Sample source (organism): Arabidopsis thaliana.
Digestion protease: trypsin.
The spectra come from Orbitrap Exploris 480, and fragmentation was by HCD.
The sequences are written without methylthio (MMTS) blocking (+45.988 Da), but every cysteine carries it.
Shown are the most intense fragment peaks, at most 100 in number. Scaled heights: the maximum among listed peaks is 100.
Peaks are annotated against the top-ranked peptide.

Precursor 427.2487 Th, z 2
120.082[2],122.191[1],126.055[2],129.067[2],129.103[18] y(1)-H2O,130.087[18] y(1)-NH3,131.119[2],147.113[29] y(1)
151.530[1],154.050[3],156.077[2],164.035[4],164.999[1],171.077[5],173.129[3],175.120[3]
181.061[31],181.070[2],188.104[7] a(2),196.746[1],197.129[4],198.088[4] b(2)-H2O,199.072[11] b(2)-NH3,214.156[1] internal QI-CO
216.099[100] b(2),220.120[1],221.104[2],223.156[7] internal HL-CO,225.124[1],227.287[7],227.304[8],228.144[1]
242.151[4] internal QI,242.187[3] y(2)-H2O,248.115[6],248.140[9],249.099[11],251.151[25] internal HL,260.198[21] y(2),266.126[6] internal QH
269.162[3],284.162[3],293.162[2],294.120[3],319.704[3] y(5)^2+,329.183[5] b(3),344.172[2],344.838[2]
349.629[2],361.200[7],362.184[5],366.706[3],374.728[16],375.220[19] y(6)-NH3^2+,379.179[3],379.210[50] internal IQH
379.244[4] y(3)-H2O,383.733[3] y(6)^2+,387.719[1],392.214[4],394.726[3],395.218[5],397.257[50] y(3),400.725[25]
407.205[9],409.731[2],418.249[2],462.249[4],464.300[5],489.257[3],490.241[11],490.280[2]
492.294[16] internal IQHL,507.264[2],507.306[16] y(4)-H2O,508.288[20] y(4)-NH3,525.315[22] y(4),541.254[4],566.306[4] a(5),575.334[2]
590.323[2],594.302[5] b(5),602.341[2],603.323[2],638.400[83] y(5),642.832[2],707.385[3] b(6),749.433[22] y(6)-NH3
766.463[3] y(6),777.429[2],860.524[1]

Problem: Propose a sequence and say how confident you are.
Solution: SQIQHLK
Assignment confidence: 99%

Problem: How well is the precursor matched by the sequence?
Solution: Calc. m/z 427.2482, error +1.3 ppm.

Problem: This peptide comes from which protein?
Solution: Ribosomal protein L7Ae/L30e/S12e/Gadd45 family protein (At4g12600, F4JRD3), residues 169 to 175 (shared; other genes: 6).